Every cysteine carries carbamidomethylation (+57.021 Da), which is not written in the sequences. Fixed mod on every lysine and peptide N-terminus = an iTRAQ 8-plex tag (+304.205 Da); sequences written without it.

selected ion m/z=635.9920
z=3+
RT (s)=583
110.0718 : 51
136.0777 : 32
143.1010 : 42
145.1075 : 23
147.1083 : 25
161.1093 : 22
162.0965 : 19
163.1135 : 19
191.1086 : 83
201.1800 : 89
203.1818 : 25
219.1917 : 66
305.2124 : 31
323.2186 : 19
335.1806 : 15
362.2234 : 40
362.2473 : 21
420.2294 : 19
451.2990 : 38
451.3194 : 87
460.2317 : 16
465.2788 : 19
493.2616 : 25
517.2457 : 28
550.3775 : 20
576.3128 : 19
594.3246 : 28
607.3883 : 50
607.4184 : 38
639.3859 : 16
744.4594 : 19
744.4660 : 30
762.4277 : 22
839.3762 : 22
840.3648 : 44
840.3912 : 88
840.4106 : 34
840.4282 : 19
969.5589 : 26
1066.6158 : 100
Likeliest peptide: GMTMDPPGAHGVK (99%)
PTMs: only the fixed ones; Elemental formula: C68[13C]14H136N22[15N]2O23S2; Explained intensity: 45%; Bond coverage: 9 of 12; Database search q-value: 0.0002; Neutral mass: 1904.954 Da; Stretches of unproven order: M4-D5, P7-A9
Peaks accounted for: 451.3194 y1, 550.3775 y2, 607.4184 y3, 744.4660 y4, 969.5589 y7, 1066.6158 y8, 362.2234 b1, 493.2616 b2, 594.3246 b3, 840.3912 b5, 576.3128 b3-H2O, 465.2788 a2, 460.2317 internal PPGAH, 517.2457 internal PPGAHG, 110.0718 imm H, 305.2124 tag ion

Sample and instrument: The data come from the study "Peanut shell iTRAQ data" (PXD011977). Species of origin: Arachis hypogaea. Digested with trypsin. Measurements were performed with TripleTOF 5600 as the instrument.